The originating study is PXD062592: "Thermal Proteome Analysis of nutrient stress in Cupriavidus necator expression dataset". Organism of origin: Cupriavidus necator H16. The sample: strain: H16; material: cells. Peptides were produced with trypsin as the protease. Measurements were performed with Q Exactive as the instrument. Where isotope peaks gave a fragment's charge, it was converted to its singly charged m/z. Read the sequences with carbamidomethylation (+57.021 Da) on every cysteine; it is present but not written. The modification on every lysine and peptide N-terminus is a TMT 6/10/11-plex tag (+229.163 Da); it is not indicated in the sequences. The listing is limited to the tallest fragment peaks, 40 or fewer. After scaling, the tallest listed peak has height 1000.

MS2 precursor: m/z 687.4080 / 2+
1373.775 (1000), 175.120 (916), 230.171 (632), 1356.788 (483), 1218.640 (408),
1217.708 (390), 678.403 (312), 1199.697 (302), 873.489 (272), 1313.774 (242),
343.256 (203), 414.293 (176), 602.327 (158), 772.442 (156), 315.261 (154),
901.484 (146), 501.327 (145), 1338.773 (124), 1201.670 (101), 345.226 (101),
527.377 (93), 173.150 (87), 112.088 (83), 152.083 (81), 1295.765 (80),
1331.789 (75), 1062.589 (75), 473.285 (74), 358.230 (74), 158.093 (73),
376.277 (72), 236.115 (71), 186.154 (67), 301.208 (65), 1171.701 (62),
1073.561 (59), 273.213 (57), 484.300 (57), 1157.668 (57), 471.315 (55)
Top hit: IALGSSDGLRR
Est. probability: 99%
Chemical formula: C55[13C]4H105N18[15N]O18
Monoisotopic mass: 1372.7990 Da
Share of listed intensity explained: 44%
Species: Cupriavidus necator
Termini: one end was not made by the enzyme
Order not fixed by the main ion series: G4-D7, G8-R10
Peak annotations: 112.088 imm. R-NH3 | 158.093 y1-NH3 | 175.120 y1 | 230.171 whole tag | 315.261 a1 | 343.256 b1 | 414.293 b2 | 484.300 y4-NH3 | 501.327 y4 | 527.377 b3 | 678.403 parent-H2O²⁺ | 873.489 b7 | 1171.701 a10 | 1199.697 b10